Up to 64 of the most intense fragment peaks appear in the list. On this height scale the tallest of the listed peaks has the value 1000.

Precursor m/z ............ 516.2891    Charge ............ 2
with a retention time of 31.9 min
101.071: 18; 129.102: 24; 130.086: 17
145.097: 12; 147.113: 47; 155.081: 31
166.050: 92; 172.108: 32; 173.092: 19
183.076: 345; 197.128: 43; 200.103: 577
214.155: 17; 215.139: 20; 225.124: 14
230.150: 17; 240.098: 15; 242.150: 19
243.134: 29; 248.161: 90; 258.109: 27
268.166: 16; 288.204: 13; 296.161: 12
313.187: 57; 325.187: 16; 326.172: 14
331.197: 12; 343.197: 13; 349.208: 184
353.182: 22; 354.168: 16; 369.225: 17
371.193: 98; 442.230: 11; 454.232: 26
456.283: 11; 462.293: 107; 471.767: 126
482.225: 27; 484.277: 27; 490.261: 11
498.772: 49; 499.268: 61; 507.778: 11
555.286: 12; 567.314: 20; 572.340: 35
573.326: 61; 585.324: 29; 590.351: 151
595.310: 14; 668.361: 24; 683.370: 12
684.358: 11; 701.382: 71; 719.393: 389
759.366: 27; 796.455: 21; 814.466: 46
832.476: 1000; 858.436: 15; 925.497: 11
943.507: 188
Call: AQLEQLTTK - near certain, 99%
Modified residues: none
Intensity explained: 87%
Bonds covered: 7 of 8
Protein match: Retinaldehyde-binding protein 1 (RLBP1, P12271)
Protein positions: 20-28
Observed mass: 1030.564 Da
What each peak is:
147.11: y1+ +K
248.16: y2+ +T
349.21: y3+ +T
462.29: y4+ +L
590.35: y5+ +Q
719.39: y6+ +E
832.48: y7+ +L
200.10: b2+ +AQ
313.19: b3+ +L
442.23: b4+ +E
683.37: b6+ +QL
129.10: y1-H2O+
130.09: y1-NH3+
230.15: y2-H2O+
331.20: y3-H2O+
572.34: y5-H2O+
573.33: y5-NH3+
701.38: y6-H2O+
814.47: y7-H2O+
943.51: y8-NH3+
471.77: y8-H2O++
183.08: b2-NH3+
296.16: b3-NH3+
172.11: a2+
507.78: prec-NH3++
197.13: internal LT-H2O
214.16: internal QL-CO
215.14: internal LT
225.12: internal LE-H2O
240.10: internal EQ-H2O
242.15: internal QL
243.13: internal LE
258.11: internal EQ
325.19: internal QLT-H2O
343.20: internal QLT
353.18: internal QLE-H2O
371.19: internal QLE
484.28: internal LEQL
101.07: imm(Q)

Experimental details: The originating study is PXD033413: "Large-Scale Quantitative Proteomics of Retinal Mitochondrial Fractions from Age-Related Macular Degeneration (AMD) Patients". Taxon: Homo sapiens. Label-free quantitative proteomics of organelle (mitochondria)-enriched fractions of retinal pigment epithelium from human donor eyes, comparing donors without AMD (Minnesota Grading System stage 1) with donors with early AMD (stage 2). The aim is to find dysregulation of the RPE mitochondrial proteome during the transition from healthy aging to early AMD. Conditions of this sample: material: retinal pigment epithelium, organelle-enriched fraction; clinical group: early AMD (Minnesota Grading System stage 2). Digestion was done with trypsin. Mass spectrometer: Orbitrap Fusion Lumos.